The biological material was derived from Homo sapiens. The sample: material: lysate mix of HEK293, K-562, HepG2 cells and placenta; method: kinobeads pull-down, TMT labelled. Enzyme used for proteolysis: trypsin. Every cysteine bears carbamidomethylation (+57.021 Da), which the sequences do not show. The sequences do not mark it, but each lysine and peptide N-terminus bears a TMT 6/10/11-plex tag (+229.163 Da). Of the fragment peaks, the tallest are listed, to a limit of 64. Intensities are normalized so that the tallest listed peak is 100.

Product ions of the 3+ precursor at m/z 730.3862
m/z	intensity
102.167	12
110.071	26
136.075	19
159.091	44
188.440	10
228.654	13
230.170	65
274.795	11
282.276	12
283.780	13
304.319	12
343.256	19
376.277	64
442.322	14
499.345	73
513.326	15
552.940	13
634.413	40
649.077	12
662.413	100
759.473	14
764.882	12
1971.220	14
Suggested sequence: LVGYPPFWDEDQHK
Certainty: 0.99
Theoretical neutral mass: 2188.1359 Da; Intensity explained: 79%; Cleavages seen: 7 of 13; Observed mass: 2188.137 Da
Fragment ions: Imm-H at 110.071 | Imm-Y at 136.075 | Imm-W at 159.091 | tag ion at 230.170 | b1 at 343.256 | y1 at 376.277 | b2 at 442.322 | b3 at 499.345 | y2 at 513.326 | a4 at 634.413 | b4 at 662.413 | b5 at 759.473